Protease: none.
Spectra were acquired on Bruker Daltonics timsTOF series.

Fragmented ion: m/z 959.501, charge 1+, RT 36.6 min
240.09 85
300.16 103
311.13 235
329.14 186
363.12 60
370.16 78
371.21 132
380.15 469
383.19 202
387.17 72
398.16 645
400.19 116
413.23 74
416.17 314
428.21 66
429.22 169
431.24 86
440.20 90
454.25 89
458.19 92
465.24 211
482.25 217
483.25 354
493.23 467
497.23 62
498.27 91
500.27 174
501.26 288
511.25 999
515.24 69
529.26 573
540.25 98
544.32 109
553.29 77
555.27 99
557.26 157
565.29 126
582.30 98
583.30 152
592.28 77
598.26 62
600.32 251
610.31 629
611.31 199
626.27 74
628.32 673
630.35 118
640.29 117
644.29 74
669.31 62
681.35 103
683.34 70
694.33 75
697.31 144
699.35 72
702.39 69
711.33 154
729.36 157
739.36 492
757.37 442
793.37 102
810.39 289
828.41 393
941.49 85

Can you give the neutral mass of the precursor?
By the relation M = (m/z − 1.00728) × 1, M is 958.494 Da.

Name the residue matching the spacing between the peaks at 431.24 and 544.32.
The spacing of 113.08 matches leucine or isoleucine (L/I), whose residue mass is 113.08.

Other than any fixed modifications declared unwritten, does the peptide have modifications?
No modifications to list.

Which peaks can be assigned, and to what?
| m/z | ion |
|---|---|
| 329.14 | b3 |
| 398.16 | b4-H2O |
| 413.23 | y4-H2O |
| 416.17 | b4 |
| 429.22 | SIVE internal |
| 431.24 | y4 |
| 501.26 | a5 |
| 511.25 | b5-H2O |
| 529.26 | b5 |
| 544.32 | y5 |
| 600.32 | a6 |
| 610.31 | b6-H2O |
| 611.31 | b6-NH3 |
| 628.32 | b6 |
| 702.39 | y7 |
| 729.36 | a7 |
| 739.36 | b7-H2O |
| 757.37 | b7 |
| 810.39 | b8-H2O |
| 828.41 | b8 |
| 941.49 | p-H2O |

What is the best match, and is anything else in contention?
EQASIVEAL
Posterior probability: 99%
Competing matches: n/a